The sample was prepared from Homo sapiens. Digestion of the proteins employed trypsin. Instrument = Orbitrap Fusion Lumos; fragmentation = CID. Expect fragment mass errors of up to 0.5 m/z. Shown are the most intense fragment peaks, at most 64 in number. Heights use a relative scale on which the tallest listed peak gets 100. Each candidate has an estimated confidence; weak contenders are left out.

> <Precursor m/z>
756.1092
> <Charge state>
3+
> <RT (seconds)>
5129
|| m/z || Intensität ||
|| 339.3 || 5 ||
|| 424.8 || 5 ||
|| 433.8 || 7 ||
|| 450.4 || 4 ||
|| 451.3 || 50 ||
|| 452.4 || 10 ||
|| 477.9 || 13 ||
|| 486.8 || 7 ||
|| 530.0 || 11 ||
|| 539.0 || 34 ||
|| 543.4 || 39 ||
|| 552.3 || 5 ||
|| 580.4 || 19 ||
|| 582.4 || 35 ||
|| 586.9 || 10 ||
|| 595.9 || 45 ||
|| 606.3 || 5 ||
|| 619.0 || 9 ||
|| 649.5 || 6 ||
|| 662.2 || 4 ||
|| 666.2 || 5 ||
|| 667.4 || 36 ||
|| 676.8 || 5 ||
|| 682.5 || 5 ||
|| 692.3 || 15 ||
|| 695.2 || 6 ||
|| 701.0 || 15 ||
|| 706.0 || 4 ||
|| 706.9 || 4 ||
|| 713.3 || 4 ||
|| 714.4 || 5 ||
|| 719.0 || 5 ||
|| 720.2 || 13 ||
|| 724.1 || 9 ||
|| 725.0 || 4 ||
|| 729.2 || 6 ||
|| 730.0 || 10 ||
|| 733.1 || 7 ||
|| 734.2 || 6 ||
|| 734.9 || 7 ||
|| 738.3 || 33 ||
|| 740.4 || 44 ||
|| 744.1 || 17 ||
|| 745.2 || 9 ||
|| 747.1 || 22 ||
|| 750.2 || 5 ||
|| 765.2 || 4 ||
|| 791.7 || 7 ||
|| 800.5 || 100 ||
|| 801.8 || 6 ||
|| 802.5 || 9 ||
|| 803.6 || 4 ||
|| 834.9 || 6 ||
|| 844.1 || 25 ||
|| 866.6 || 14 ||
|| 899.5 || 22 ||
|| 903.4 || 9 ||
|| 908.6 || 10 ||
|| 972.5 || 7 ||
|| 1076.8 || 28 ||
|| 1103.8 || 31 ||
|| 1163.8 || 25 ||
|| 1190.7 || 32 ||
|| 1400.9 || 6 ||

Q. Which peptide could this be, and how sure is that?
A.
* (tmtpro)-LTSPVTSISPIQASEK(tmtpro) [0.99]

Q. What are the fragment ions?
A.
433.8,y5++
451.3,y1
452.4,y1 isotope
539.0,y7++
543.4,b8-H2O++
580.4,y2
582.4,y8++
586.9,b9-H2O++
595.9,b9++
606.3,b3
649.5,y3-H2O
667.4,y3
682.5,y10++
701.0,b11++
724.1,y11-H2O++
733.1,y11++
738.3,y4
765.2,b12++
791.7,b13-H2O++
800.5,b13++
802.5,b5
803.6,b5 isotope
844.1,b14++
866.6,y5
899.5,b15-H2O++
903.4,b6
908.6,b15++
972.5,b7-H2O
1076.8,y7
1103.8,b8
1163.8,y8
1190.7,b9
1400.9,b11

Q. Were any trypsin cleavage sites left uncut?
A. Missed sites: 0.

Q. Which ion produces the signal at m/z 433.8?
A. The ion y5++ accounts for m/z 433.8: the last 5 residues (QASEK), charge 2+.

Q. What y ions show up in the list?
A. y1, y2, y3, y4, y5, y7, y8, y10 and y11.